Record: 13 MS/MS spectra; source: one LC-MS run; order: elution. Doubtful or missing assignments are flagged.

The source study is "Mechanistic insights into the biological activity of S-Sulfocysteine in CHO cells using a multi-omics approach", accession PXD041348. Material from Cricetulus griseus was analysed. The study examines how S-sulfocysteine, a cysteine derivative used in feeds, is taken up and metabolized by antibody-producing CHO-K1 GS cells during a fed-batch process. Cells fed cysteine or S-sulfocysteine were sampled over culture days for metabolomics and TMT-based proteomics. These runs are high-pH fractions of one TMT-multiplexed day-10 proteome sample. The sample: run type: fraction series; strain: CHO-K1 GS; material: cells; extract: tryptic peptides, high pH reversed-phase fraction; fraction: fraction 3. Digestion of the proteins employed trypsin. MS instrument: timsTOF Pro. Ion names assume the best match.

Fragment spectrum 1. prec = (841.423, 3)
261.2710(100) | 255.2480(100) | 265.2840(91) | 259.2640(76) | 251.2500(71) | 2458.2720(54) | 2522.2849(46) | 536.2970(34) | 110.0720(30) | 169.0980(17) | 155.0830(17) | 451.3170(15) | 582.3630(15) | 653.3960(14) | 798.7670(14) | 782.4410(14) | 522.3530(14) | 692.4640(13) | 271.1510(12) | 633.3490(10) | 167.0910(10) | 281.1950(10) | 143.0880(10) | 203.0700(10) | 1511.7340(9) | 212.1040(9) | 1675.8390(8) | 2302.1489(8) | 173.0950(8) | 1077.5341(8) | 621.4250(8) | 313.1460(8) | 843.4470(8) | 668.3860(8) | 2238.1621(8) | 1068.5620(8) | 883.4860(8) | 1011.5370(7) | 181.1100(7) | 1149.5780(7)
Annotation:
451.3170  y1 +K[TMTpro]
522.3530  y2 +A
621.4250  y3 +V
692.4640  y4 +A
668.3860  b3 +[TMTpro]-TVY
782.4410  b5 +GG
110.0720  immonium H
Putative peptide: [TMTpro]-TVYGGGC[Carbamidomethyl]SEM[Oxidation]LM[Oxidation]AHAVAK[TMTpro]
Match confidence: 90%
Theoretical neutral mass: 2521.2624 Da
Protein: T-complex protein 1 subunit beta (Cct2, G3HZ42)
Measured neutral mass: 2521.247 Da
Order not fixed by the main ion series: T1-Y3, G6-H14

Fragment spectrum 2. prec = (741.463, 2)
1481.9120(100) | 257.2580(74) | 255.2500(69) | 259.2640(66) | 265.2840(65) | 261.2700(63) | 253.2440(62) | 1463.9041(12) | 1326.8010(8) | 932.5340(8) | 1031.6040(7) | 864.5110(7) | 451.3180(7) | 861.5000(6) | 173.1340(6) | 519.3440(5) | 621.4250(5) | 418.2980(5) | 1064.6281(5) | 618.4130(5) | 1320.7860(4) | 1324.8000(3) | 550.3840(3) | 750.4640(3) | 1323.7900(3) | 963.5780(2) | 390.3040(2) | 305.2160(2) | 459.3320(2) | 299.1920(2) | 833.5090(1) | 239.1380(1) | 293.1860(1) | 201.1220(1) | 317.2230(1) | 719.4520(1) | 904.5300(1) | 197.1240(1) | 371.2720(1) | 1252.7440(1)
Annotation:
451.3180  y1 +K[TMTpro]
550.3840  y2 +V
621.4250  y3 +A
750.4640  y4 +E
864.5110  y5 +N
963.5780  y6 +V
1064.6281  y7 +T
418.2980  b1 +[TMTpro]-L
519.3440  b2 +T
618.4130  b3 +V
861.5000  b5 +NE
932.5340  b6 +A
1031.6040  b7 +V
390.3040  a1
833.5090  a5
1481.9120  prec
305.2160  whole tag
Putative peptide: [TMTpro]-LTVNEAVK[TMTpro]
Match confidence: 90%
Theoretical neutral mass: 1480.9110 Da
Measured neutral mass: 1480.911 Da
Order not fixed by the main ion series: none

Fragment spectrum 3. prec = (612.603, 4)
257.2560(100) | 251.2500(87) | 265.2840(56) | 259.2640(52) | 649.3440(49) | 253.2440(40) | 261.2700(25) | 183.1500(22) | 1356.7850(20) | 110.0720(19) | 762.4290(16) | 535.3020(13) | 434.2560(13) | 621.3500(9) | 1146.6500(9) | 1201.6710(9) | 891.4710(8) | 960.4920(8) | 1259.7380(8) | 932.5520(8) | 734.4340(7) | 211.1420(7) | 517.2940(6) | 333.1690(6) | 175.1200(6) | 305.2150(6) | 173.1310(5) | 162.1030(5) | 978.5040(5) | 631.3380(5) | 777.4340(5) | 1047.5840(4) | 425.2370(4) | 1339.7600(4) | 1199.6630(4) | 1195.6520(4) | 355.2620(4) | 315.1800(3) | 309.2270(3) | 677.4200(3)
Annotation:
175.1200  y1 +R
932.5520  y5
1047.5840  y6 +D
1146.6500  y7 +V
1259.7380  y8 +L
1356.7850  y9 +P
434.2560  b1 +[TMTpro]-E
535.3020  b2 +T
649.3440  b3 +N
762.4290  b4 +L
891.4710  b5 +E
978.5040  b6 +S
677.4200  y3-NH3
1339.7600  y9-NH3
517.2940  b2-H2O
631.3380  b3-H2O
960.4920  b6-H2O
621.3500  a3
734.4340  a4
425.2370  internal PLVD
110.0720  immonium H
305.2150  whole tag
Putative peptide: [TMTpro]-ETNLESLPLVDTHSK[TMTpro]R
Match confidence: 99%
Theoretical neutral mass: 2446.3677 Da
Protein: Vimentin (VIM, P48670)
Measured neutral mass: 2446.383 Da
Order not fixed by the main ion series: T12-K15

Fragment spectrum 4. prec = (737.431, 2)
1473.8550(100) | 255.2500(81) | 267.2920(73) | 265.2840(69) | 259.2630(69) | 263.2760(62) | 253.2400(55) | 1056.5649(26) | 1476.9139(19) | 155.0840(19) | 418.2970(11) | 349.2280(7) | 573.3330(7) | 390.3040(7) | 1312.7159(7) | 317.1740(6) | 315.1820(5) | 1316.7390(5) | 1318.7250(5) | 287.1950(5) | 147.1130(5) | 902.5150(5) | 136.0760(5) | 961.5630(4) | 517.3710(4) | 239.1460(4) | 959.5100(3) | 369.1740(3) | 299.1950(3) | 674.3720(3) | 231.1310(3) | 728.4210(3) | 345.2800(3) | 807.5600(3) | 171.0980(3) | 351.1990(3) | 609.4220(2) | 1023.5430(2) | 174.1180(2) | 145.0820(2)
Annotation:
573.3330  y5
959.5100  y9
1056.5649  y10 +P
418.2970  b1 +[TMTpro]-I
390.3040  a1
728.4210  prec-H2O 2+
1473.8550  prec
Putative peptide: [TMTpro]-IPGLTDTTVPR
Match confidence: 90%
Theoretical neutral mass: 1472.8523 Da
Measured neutral mass: 1472.847 Da
Order not fixed by the main ion series: G3-D6, T7-R11

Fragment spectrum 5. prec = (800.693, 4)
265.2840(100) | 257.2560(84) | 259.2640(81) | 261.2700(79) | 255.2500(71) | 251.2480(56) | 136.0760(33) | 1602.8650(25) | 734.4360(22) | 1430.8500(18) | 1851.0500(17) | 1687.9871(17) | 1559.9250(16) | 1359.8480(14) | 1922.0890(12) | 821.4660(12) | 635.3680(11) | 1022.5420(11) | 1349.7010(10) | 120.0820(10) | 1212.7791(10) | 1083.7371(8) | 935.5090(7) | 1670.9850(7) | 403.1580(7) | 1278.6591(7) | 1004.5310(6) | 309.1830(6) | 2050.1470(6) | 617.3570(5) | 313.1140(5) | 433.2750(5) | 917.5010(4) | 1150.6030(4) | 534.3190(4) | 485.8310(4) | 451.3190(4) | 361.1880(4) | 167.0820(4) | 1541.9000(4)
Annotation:
451.3190  y1 +K[TMTpro]
485.8310  y3 2+ +SK[TMTpro]
1083.7371  y4 +I
1212.7791  y5 +E
1359.8480  y6 +F
1559.9250  y8 +EA
1687.9871  y9 +Q
1851.0500  y10 +Y
1922.0890  y11 +A
2050.1470  y12 +Q
433.2750  b1 +[TMTpro]-Q
534.3190  b2 +T
635.3680  b3 +T
734.4360  b4 +V
821.4660  b5 +S
935.5090  b6 +N
1022.5420  b7 +S
1150.6030  b8 +Q
1278.6591  b9 +Q
1349.7010  b10 +A
617.3570  b3-H2O
917.5010  b6-H2O
1004.5310  b7-H2O
120.0820  immonium F
136.0760  immonium Y
Putative peptide: [TMTpro]-QTTVSNSQQAYQEAFEISK[TMTpro]K[TMTpro]
Match confidence: 99%
Theoretical neutral mass: 3198.7342 Da
Measured neutral mass: 3198.743 Da
Order not fixed by the main ion series: E13-A14, S18-K19

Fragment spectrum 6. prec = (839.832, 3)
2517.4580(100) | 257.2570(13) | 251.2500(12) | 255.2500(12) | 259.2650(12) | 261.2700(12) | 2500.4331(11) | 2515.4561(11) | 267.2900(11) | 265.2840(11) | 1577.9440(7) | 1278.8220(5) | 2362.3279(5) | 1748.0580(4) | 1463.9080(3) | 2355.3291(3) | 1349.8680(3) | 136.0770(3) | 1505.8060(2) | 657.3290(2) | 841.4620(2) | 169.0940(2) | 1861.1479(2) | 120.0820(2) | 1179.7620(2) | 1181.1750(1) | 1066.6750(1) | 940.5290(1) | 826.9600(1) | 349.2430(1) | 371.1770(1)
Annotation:
657.3290  y6
841.4620  y8 +AL
940.5290  y9 +V
1066.6750  b4
1179.7620  b5 +L
1278.8220  b6 +V
1349.8680  b7 +A
1463.9080  b8 +N
1577.9440  b9 +N
1748.0580  b11 +VA
1861.1479  b12 +L
2517.4580  prec
Putative peptide: [TMTpro]-LK[TMTpro]SELVANNVALPAGEQR
Match confidence: 90%
Theoretical neutral mass: 2516.4572 Da
Measured neutral mass: 2516.474 Da
Order not fixed by the main ion series: L1-E4, P13-R18

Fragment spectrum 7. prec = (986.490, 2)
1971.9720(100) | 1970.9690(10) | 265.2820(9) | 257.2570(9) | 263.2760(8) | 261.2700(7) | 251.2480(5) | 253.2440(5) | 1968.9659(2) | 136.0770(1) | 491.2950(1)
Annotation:
491.2950  b1 +[TMTpro]-W
1971.9720  prec
136.0770  immonium Y
Putative peptide: [TMTpro]-WVVIGDENYGEGSSR
Match confidence: 60%
Measured neutral mass: 1970.965 Da

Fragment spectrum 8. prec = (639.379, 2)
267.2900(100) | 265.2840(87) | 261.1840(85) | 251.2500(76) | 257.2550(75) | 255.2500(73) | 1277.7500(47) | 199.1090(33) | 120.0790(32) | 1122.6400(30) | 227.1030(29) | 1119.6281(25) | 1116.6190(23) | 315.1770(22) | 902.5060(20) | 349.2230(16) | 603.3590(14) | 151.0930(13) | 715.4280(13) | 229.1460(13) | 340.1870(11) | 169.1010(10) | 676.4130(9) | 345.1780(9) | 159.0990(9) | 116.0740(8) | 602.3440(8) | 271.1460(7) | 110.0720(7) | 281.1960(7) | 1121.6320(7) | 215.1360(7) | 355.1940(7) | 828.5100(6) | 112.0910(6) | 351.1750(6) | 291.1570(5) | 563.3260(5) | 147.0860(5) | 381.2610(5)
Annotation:
563.3260  y5
676.4130  y6 +L
902.5060  y8 +PE
602.3440  b3 +[TMTpro]-APE
715.4280  b4 +L
828.5100  b5 +L
1277.7500  prec
120.0790  immonium F
Putative peptide: [TMTpro]-APELLFGAR
Match confidence: 90%
Theoretical neutral mass: 1276.7464 Da
Protein: Cyclin-dependent kinase 7 (Cdk7, A0A9J7FDV1)
Measured neutral mass: 1276.743 Da
Order not fixed by the main ion series: P2-E3, F6-R9

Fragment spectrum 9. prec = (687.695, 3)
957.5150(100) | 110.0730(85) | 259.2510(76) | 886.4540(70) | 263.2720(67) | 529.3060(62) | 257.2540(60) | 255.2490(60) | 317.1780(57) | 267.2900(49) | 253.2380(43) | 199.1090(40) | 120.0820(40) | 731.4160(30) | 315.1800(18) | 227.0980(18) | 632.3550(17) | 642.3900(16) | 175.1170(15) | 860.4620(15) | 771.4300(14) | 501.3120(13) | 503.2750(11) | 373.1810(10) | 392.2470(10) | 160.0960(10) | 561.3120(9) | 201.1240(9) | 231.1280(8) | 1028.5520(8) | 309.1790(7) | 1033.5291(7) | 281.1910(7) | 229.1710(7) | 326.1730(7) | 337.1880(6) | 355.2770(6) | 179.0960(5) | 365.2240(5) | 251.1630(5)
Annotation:
175.1170  y1 +R
561.3120  y4 +WVT
632.3550  y5 +A
731.4160  y6 +V
860.4620  y7 +E
957.5150  y8 +P
1028.5520  y9 +A
392.2470  b1 +[TMTpro]-S
529.3060  b2 +H
642.3900  b3 +I
771.4300  b4 +E
886.4540  b5 +D
1033.5291  b6 +F
501.3120  a2
201.1240  internal VT
326.1730  internal PEV
110.0730  immonium H
120.0820  immonium F
Putative peptide: [TMTpro]-SHIEDFAPEVAWVTR
Match confidence: 99%
Theoretical neutral mass: 2060.0652 Da
Measured neutral mass: 2060.063 Da
Order not fixed by the main ion series: W12-T14

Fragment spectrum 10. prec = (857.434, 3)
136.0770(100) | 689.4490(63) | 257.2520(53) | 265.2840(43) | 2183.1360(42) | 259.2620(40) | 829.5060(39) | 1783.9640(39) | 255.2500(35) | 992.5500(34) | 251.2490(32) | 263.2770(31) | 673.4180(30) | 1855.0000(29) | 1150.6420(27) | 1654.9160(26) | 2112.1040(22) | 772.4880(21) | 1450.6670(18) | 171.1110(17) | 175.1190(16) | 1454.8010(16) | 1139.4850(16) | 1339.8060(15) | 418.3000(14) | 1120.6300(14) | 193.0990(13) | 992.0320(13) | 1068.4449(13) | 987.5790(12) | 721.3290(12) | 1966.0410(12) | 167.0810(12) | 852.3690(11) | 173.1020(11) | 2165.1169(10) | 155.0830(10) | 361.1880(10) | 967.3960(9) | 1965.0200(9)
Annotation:
175.1190  y1 +R
721.3290  y6
852.3690  y7 +M
967.3960  y8 +D
1068.4449  y9 +T
1139.4850  y10 +A
1450.6670  y13 +PTL
418.3000  b1 +[TMTpro]-I
673.4180  b4 +PSA
772.4880  b5 +V
829.5060  b6 +G
1120.6300  b8 +YQ
136.0770  immonium Y
Putative peptide: [TMTpro]-IPSAVGYQPTLATDMGTMQER
Match confidence: 99%
Theoretical neutral mass: 2569.2841 Da
Measured neutral mass: 2569.280 Da
Order not fixed by the main ion series: P2-A4, Y7-Q8, P9-L11, G16-E20

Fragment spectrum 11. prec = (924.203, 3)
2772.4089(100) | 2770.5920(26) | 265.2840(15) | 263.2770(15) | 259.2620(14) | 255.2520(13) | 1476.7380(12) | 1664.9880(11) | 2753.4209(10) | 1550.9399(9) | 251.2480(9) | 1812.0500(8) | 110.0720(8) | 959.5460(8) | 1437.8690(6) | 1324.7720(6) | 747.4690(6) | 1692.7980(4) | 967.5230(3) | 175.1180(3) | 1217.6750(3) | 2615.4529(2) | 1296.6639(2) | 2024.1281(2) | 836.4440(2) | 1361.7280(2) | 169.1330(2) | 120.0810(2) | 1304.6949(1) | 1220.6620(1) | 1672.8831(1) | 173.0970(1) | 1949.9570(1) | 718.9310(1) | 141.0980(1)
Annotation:
747.4690  y4
959.5460  y6 +PD
1220.6620  y8 +NF
1324.7720  b6
1437.8690  b7 +I
1550.9399  b8 +I
1664.9880  b9 +N
1812.0500  b10 +F
2024.1281  b12 +PD
2770.5920  prec
120.0810  immonium F
Putative peptide: [TMTpro]-DK[TMTpro]FPEVIINFPDPAQK[TMTpro]
Match confidence: 90%
Theoretical neutral mass: 2769.5887 Da
Protein: Vigilin (Hdlbp, G3H4V0)
Measured neutral mass: 2769.587 Da
Order not fixed by the main ion series: D1-V6, P11-D12, P13-K16
Further peaks fit a co-eluting peptide: [TMTpro]-FVDGLMIHSGDPVNYYVDTAVR, 3+, precursor 924.81. Ions: y1 175.1180, b6 967.5230, y11 1296.6639, b9 1304.6949, b11 1476.7380, y15 1692.7980

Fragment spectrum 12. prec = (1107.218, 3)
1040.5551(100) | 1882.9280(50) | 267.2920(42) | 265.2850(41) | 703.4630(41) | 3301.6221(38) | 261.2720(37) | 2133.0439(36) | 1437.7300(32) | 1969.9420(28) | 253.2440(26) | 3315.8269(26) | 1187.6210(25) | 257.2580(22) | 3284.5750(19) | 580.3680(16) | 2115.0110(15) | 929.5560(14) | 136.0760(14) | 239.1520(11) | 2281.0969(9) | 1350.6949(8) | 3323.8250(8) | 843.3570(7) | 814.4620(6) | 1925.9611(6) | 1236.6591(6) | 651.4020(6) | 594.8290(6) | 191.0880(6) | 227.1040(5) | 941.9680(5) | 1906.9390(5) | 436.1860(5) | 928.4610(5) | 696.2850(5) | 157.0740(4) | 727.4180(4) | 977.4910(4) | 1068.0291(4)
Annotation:
580.3680  y2 +EK[TMTpro]
651.4020  y3 +A
814.4620  y4 +Y
1040.5551  y6 +PE
1187.6210  y7 +F
1882.9280  y13
941.9680  y13 2+
703.4630  b4
929.5560  b6 +PE
1236.6591  b8 +C[Carbamidomethyl]F
1350.6949  b9 +N
1437.7300  b10 +S
1969.9420  b15
2133.0439  b16 +Y
2115.0110  b16-H2O
227.1040  internal PE
136.0760  immonium Y
Putative peptide: [TMTpro]-VVSLPEC[Carbamidomethyl]FNSPYGTNYFPEYAEK[TMTpro]
Match confidence: 99%
Theoretical neutral mass: 3318.6404 Da
Protein: Omega-amidase NIT2 (Nit2, A0A9J7GYQ6)
Measured neutral mass: 3318.632 Da
Order not fixed by the main ion series: V1-L4, P5-E6, C7-F8, P11-N15, P18-E19, E22-K23

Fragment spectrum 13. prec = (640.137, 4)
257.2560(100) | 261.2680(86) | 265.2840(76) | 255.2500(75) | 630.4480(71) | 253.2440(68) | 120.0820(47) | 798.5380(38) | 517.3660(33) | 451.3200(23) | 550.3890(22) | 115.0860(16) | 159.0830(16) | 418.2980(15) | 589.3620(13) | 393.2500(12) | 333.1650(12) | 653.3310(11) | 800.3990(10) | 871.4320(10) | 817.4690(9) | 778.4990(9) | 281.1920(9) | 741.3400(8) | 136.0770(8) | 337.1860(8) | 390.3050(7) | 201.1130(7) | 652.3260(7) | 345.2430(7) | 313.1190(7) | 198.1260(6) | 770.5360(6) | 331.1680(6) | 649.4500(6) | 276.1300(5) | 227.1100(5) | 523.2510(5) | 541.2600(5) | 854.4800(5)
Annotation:
451.3200  y1 +K[TMTpro]
550.3890  y2 +V
649.4500  y3 +V
778.4990  y4 +E
418.2980  b1 +[TMTpro]-L
517.3660  b2 +V
630.4480  b3 +L
798.5380  b5 +PA
390.3050  a1
541.2600  internal PQISD
Putative peptide: [TMTpro]-LVLPAPQISDAELQEVVK[TMTpro]
Match confidence: 90%
Theoretical neutral mass: 2556.5024 Da
Measured neutral mass: 2556.519 Da
Order not fixed by the main ion series: P4-A5, P6-Q14